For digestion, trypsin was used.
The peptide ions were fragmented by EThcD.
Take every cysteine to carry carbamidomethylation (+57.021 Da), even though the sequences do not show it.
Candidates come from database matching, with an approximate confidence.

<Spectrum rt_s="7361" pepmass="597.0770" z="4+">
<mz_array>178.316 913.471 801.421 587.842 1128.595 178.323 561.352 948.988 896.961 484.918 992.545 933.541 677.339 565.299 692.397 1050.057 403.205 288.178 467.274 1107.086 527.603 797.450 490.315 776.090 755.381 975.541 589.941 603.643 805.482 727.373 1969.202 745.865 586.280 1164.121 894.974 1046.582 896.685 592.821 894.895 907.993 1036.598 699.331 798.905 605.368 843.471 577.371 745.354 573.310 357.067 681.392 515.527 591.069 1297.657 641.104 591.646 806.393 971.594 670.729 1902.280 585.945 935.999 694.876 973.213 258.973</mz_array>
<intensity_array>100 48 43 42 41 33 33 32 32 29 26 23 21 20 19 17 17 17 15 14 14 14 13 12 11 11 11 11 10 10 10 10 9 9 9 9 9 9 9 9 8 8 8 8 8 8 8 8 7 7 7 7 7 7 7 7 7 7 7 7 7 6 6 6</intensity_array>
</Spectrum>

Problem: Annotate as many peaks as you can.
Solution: c3 288.178, c4 403.205, y9++ 467.274, b14+++ 484.918, z4 490.315, b16+++ 527.603, z5 561.352, b17+++ 565.299, c6 573.310, y5 577.371, p-NH3++++ 592.821, b18+++ 603.643, b13++ 677.339, y6 692.397, b15++ 755.381, c8 801.421, y7 805.482, c18++ 913.471, y9 933.541, z18++ 935.999, c19++ 948.988, z19++ 992.545, z20++ 1050.057, z22++ 1107.086, c22++ 1128.595

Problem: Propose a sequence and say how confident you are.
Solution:
1. RGGDLGEVRPGQMVGAIDAVIFK: 90%

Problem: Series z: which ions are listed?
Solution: z4, z5, z18, z19, z20 and z22.